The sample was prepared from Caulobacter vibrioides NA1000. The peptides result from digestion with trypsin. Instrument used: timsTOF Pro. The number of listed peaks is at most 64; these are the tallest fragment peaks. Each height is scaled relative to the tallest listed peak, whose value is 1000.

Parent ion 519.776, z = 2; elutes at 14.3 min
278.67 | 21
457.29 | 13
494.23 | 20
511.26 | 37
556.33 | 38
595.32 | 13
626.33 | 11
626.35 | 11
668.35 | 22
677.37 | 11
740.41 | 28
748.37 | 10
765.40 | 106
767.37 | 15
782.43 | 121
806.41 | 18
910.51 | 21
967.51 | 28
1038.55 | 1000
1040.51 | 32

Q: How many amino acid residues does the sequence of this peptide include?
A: 9 residues long.

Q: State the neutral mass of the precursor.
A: By the relation M = (m/z − 1.00728) × 2, M is 1037.537 Da.

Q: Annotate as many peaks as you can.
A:
- y4++, 278.67
- parent-NH3++, 511.26
- y4, 556.33
- y5-NH3, 668.35
- y6-NH3, 765.40
- y6, 782.43
- y8, 967.51
- parent, 1038.55

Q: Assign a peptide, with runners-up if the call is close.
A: AGQPEQRPR
Confidence: almost certain

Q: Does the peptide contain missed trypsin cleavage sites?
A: None.

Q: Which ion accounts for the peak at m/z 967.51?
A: Identity of m/z 967.51: y8 - the last 8 residues (GQPEQRPR), charge 1+.

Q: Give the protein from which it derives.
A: Zinc metalloprotease (CCNA_03619, A0A0H3CCN8), residues 366 to 374.

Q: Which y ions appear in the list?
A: y4, y6 and y8.